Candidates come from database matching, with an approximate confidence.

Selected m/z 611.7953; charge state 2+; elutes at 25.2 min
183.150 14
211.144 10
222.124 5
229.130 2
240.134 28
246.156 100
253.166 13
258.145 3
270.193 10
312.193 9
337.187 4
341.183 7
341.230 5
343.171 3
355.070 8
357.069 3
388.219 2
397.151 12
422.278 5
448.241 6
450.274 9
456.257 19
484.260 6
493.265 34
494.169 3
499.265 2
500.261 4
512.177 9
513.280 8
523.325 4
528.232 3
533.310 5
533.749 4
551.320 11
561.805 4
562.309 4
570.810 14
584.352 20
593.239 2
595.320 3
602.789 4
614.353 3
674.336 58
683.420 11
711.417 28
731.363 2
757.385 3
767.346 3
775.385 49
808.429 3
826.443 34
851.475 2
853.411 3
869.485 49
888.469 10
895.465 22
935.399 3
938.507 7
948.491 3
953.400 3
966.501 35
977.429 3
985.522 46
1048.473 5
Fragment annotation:
246.156: y2
826.443: b8
711.417: b7
456.257: b4
253.166: b2-17
397.151: y3
683.420: a7
270.193: b2
512.177: y4
513.280: b5
1048.473: b10
341.230: b3
602.789: parent-18^2
977.429: b9
953.400: y9
935.399: y9-18
808.429: b8-18
494.169: y4-18
595.320: b6-17
343.171: internal RAD
593.239: y5-18
229.130: y2-17
Best candidate: IRADGVVDC(+47.98)AR, probability 90%
PTMs: trioxidation on C9 | Molecular formula: C47H83N17O19S | Backbone bonds with an ion: 8 of 10 | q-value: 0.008 | Neutral mass: 1221.576 Da | Stretches of unproven order: I1-R2

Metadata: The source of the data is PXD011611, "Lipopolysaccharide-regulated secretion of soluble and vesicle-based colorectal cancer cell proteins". The analysed material came from Homo sapiens. Recorded for this sample: health: colorectal cancer. Protease: trypsin. Acquired on Q Exactive with HCD.